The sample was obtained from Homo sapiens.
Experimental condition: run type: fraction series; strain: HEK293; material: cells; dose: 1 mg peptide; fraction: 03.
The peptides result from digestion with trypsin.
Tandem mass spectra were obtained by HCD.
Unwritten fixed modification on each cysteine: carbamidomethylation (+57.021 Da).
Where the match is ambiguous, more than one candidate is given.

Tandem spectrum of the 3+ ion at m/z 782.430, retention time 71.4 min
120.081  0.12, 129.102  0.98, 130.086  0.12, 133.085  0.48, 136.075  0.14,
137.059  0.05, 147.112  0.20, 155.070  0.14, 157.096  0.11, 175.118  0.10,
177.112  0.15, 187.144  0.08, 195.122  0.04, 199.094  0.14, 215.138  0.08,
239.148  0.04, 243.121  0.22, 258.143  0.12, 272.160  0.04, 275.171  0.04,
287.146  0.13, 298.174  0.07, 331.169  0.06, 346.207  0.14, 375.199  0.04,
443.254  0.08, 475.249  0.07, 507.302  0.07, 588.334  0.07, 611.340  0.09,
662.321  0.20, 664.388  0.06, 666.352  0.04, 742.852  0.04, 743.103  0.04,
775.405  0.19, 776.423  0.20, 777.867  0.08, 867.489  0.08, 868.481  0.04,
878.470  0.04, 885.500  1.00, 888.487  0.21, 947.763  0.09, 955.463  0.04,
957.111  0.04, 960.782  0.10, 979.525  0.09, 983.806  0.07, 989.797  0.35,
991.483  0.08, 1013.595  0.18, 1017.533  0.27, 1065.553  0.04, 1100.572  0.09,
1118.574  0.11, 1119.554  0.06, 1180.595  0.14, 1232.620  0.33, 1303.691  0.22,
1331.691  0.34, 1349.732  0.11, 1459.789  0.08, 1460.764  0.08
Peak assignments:
m/z 147.112: y1
m/z 275.171: y2
m/z 346.207: y3
m/z 475.249: y4
m/z 588.334: y5
m/z 885.500: y8
m/z 443.254: y8^2+
m/z 1013.595: y9
m/z 507.302: y9^2+
m/z 662.321: b5
m/z 775.405: b6
m/z 888.487: b7
m/z 1017.533: b8
m/z 1118.574: b9
m/z 1232.620: b10
m/z 1331.691: b11
m/z 666.352: b11^2+
m/z 1459.789: b12
m/z 129.102: y1-H2O
m/z 130.086: y1-NH3
m/z 258.143: y2-NH3
m/z 867.489: y8-H2O
m/z 868.481: y8-NH3
m/z 1100.572: b9-H2O
m/z 1303.691: a11
m/z 776.423: precursor-NH3^3+
m/z 298.174: internal-PSI
m/z 611.340: internal-PSILEA
m/z 136.075: Imm-Y
Candidate: YNRLDIIETNVKPSILEAQK selected as M+1 (0.90)
PTMs: none; Elemental formula: C104H174N28O33; Explained intensity: 62%; Protein: Elongator complex protein 1 (ELP1, O95163); Location: 1099-1118; Species: Homo sapiens; Precursor neutral mass: 2344.268 Da (M+1 peak)